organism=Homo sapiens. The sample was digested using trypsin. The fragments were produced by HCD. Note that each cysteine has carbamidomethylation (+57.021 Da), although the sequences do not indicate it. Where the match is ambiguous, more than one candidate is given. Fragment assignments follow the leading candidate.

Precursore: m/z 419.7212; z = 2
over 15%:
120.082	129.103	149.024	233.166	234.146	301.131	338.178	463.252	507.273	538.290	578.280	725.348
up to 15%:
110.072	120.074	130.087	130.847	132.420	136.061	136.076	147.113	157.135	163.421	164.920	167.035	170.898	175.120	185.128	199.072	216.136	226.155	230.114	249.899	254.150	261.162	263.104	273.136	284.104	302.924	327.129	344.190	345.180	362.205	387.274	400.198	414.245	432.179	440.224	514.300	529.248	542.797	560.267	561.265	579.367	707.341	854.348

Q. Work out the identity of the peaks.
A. y(5) 578.280; y(6) 725.348; a(2) 233.166; Imm-F 120.082; y(4) 463.252; y(1)-H2O 129.103; y(2) 234.146; y(1)-NH3 130.087; y(1) 147.113; y(5)-H2O 560.267; b(2) 261.162; y(3)-NH3 345.180; int. FD 263.104; y(6)-H2O 707.341; y(3) 362.205; int. TQ 230.114; y(3)-H2O 344.190; y(2)-H2O 216.136

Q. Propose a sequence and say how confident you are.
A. LFDTQSK [99%]

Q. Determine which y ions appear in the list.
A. y1, y2, y3, y4, y5 and y6.